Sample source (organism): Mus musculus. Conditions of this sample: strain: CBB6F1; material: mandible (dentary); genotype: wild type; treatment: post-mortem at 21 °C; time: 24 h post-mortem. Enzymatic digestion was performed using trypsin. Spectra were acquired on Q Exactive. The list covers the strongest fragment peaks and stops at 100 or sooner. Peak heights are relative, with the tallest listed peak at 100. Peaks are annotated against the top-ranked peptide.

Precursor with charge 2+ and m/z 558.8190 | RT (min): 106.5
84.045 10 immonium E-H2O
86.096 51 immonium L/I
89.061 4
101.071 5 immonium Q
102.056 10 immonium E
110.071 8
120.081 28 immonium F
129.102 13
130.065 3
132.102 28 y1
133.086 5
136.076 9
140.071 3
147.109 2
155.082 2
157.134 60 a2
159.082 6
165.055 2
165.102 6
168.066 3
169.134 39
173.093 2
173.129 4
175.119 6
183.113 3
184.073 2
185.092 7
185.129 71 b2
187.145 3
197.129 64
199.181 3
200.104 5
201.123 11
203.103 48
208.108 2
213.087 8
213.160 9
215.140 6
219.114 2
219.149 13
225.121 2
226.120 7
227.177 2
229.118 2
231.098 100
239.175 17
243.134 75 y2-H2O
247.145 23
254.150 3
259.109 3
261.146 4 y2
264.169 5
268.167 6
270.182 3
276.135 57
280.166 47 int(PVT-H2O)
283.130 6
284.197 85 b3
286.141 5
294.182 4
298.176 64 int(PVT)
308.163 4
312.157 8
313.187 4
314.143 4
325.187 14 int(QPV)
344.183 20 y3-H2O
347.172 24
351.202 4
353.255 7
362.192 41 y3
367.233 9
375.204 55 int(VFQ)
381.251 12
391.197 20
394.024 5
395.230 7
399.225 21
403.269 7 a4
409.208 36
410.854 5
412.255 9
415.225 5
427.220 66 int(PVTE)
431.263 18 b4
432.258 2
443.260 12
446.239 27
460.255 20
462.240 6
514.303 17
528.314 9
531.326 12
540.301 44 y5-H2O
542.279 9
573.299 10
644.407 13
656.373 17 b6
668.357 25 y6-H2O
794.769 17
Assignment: ALVFQPVTEL (99%)
Molecular formula: C53H85N11O15
Calculated monoisotopic mass: 1115.6227 Da
Error: +0.7 ppm
Bond coverage: 7 of 9
Protein match: ATP-dependent 6-phosphofructokinase, muscle type (Pfkm, P47857)
Location: 717-726
Measured neutral mass: 1115.623 Da
Specificity: one end was not made by the enzyme